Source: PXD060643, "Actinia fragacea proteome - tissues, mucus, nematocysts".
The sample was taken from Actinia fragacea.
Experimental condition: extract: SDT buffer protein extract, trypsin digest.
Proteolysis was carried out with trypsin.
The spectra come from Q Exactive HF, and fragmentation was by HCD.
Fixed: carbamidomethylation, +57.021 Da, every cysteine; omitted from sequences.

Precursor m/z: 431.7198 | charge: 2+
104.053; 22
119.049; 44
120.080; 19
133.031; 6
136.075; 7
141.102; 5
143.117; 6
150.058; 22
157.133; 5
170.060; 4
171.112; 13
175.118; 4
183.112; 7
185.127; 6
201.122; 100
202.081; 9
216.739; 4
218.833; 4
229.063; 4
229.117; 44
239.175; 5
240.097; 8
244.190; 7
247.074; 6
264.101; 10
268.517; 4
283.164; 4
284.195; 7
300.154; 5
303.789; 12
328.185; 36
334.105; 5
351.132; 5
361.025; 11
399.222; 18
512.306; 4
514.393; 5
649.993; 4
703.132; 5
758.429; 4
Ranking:
  DLVALSNM: near certain
Elemental formula: C36H63N9O13S | Theoretical neutral mass: 861.4266 Da | Explained intensity: 64% | Cleavages seen: 6 of 7 | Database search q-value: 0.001 | Protein: Aminopeptidase (LOC116307796, A0A6P8J852) | Location: 207-214 | Stretches of unproven order: D1-L2
Fragment annotation: 104.053: imm(M), 143.117: VA-CO internal, 150.058: y1, 157.133: AL-CO internal, 171.112: VA internal, 185.127: AL internal, 201.122: a2, 202.081: SN internal, 229.117: b2, 247.074: y2-NH3, 264.101: y2, 284.195: LVA internal, 328.185: b3, 334.105: y3-NH3, 351.132: y3, 399.222: b4, 512.306: b5